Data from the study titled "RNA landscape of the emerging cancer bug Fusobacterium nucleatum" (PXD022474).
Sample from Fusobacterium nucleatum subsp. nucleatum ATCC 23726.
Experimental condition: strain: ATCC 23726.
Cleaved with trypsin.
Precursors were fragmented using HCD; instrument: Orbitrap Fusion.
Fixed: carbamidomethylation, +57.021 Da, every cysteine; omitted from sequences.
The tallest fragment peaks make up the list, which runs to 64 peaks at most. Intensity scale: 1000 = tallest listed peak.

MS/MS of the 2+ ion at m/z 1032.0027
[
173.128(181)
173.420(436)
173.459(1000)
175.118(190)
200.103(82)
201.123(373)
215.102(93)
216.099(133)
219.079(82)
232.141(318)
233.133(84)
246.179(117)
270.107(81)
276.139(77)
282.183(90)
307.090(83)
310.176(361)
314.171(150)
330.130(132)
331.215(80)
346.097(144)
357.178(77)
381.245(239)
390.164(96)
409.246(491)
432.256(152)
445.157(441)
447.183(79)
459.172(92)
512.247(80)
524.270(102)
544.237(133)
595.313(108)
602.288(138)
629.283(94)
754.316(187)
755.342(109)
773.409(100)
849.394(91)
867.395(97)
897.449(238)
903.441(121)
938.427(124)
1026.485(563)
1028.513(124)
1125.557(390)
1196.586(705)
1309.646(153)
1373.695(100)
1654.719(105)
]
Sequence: [-17.0265]-QVVVDDDIAVENSTYTVGR
Match probability: 99%
Next best: n/a
Modifications: cyclisation to pyroglutamate on the N-terminus
Theoretical neutral mass: 2061.9855 Da
Matched intensity: 57%
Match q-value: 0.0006
From protein: phosphoenolpyruvate--glycerone phosphotransferase (dhaK, D5RCT7)
Protein positions: 129-147
Order not fixed by the main ion series: Q1-V3, N12-T14
Ion assignments:
1196.59 y11
1026.49 y9
409.25 b4
445.16 int. VDDD
1125.56 y10
201.12 int. TV
310.18 b3
232.14 y2
897.45 y8
175.12 y1
754.32 b7
173.13 int. TV-CO
432.26 y4
314.17 int. VVD
330.13 int. VDD
595.31 y5
524.27 b5
867.40 b8
215.10 int. VD
459.17 int. DDDI
849.39 b8-H2O
282.18 a3
331.22 y3